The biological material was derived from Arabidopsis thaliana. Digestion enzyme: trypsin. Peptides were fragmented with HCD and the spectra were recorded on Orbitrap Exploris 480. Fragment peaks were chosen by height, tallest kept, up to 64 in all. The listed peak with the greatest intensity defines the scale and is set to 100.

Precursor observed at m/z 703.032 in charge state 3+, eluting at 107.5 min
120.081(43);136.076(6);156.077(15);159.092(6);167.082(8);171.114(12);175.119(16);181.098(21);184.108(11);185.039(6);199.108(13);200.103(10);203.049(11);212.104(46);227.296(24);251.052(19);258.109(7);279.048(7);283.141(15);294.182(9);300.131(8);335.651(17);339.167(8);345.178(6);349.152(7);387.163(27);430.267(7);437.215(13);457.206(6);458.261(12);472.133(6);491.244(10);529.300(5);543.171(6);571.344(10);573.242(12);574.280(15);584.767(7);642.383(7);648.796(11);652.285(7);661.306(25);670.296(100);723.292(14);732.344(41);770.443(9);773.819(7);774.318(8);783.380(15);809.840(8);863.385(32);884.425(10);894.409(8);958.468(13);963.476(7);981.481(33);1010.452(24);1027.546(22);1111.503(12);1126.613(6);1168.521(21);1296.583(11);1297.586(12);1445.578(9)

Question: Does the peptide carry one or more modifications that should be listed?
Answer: No, none to report.

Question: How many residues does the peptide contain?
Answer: Peptide length = 21 residues.

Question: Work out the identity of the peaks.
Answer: 156.077 -> y1; 159.092 -> imm W; 171.114 -> b2; 258.109 -> int. AAD; 300.131 -> y3; 335.651 -> y6++; 345.178 -> b4; 387.163 -> y4; 430.267 -> a5; 458.261 -> b5; 491.244 -> y9++; 571.344 -> b6; 573.242 -> y5; 642.383 -> b7; 652.285 -> y6-H2O; 670.296 -> y6; 770.443 -> b8; 783.380 -> y7; 884.425 -> y8; 963.476 -> y9-H2O; 981.481 -> y9; 1027.546 -> b11; 1126.613 -> b12

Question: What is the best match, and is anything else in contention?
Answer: IGSSLIAQAADVPTLPWSGSH 99%

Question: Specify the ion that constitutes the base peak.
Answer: That's y6 at m/z 670.296, in other words the last 6 residues (PWSGSH), charge 1+.

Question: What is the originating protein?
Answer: Acetyl-CoA carboxylase 1 (ACC1, Q38970), residues 163 to 183 (other genes whose proteins hold it: 8).

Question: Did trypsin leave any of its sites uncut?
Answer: It has none.

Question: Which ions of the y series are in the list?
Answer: y1, y3, y4, y5, y6, y7, y8 and y9.